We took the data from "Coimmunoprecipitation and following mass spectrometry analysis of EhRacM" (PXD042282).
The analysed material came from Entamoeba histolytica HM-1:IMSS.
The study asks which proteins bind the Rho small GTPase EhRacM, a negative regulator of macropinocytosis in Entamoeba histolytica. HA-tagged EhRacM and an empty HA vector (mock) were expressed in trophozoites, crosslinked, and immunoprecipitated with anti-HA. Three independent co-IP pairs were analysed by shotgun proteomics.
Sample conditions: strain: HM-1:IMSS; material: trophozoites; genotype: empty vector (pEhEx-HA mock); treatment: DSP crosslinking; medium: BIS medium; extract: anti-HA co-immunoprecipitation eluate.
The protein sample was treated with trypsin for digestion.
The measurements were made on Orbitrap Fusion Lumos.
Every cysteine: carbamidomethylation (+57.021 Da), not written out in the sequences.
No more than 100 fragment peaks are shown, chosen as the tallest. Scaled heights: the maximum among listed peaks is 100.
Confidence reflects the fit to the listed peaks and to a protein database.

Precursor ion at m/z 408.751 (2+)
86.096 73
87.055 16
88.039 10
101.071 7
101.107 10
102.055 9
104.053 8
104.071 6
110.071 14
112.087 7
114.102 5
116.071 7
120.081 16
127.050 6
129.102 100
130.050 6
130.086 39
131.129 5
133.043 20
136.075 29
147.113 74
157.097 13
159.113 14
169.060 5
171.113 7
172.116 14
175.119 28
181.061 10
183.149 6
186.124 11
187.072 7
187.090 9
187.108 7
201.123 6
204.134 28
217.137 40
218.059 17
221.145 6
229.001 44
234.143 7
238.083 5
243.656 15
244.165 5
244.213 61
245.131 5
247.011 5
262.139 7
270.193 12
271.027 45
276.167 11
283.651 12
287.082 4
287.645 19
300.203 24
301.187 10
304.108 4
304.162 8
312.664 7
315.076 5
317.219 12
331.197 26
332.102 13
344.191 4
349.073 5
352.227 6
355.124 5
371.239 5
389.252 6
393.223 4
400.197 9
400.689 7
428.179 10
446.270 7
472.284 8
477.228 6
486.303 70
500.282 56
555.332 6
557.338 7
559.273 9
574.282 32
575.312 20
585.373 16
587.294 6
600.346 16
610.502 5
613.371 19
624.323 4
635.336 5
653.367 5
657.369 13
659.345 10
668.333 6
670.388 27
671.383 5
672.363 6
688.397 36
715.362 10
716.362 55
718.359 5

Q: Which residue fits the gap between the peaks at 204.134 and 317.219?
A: A residue mass of 113.084, that of leucine or isoleucine (L/I), matches the observed gap of 113.085.

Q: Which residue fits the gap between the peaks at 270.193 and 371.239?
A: A difference of 101.046 is observed; it matches threonine (T), residue mass 101.048.

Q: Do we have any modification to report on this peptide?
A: No reportable modification.

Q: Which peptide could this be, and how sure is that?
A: RITELGK - 0.95

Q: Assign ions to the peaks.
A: 147.113 -> y1 +K | 204.134 -> y2 +G | 317.219 -> y3 +L | 270.193 -> b2 +RI | 371.239 -> b3 +T | 500.282 -> b4 +E | 613.371 -> b5 +L | 670.388 -> b6 +G | 129.102 -> y1-18 | 130.086 -> y1-17 | 186.124 -> y2-18 | 187.108 -> y2-17 | 653.367 -> b6-17 | 585.373 -> a5 | 86.096 -> immonium L/I | 101.107 -> immonium K | 102.055 -> immonium E | 112.087 -> immonium R-17

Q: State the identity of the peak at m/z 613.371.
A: The signal at m/z 613.371 is annotated b5: the first 5 residues (RITEL), charge 1+.

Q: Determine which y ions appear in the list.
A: y1, y2 and y3.